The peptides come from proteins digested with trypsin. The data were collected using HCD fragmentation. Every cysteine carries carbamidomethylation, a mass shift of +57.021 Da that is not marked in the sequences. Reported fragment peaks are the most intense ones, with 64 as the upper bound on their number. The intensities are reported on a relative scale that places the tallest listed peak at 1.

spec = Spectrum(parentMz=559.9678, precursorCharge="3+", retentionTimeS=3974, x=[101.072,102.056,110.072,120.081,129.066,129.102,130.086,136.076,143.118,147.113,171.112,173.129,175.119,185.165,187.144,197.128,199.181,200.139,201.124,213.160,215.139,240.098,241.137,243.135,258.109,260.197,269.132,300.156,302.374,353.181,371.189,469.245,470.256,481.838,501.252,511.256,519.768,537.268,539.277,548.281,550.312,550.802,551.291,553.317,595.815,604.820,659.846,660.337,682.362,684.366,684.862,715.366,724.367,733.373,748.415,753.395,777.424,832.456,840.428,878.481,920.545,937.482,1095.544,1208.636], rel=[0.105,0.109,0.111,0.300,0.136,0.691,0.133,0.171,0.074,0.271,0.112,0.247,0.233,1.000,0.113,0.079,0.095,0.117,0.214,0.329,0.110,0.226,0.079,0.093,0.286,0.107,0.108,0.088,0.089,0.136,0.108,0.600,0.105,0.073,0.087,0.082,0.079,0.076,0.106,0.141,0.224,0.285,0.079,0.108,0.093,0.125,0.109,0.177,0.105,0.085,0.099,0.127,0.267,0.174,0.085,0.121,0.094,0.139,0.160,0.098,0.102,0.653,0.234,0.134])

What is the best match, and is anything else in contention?
VIEQLGTPSAEFMKK (99%)

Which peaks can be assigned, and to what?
{"101.072": "imm. Q", "102.056": "imm. E", "120.081": "imm. F", "129.102": "y1-H2O", "130.086": "y1-NH3", "143.118": "internal LG-CO", "147.113": "y1", "171.112": "internal LG", "185.165": "a2", "213.160": "b2", "215.139": "internal IE-CO", "240.098": "internal EQ-H2O", "243.135": "internal IE", "258.109": "internal EQ", "469.245": "y8++", "511.256": "y9-NH3++", "519.768": "y9++", "539.277": "y10-H2O++", "548.281": "y10++", "553.317": "y4", "595.815": "y11-H2O++", "604.820": "y11++", "659.846": "y12-H2O++", "660.337": "y12-NH3++", "682.362": "y5", "724.367": "y13-H2O++", "733.373": "y13++", "753.395": "y6", "840.428": "y7", "937.482": "y8", "1095.544": "y10", "1208.636": "y11"}

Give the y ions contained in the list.
y1, y4, y5, y6, y7, y8, y9, y10, y11 and y13.

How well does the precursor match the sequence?
We calculate m/z 559.9675, so the error is +0.5 ppm.

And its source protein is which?
Mitogen-activated protein kinase 9 (MAPK9, P45984), residues 237 to 251.

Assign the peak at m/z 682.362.
The peak at m/z 682.362 comes from y5, that is, the last 5 residues (EFMKK), charge 1+.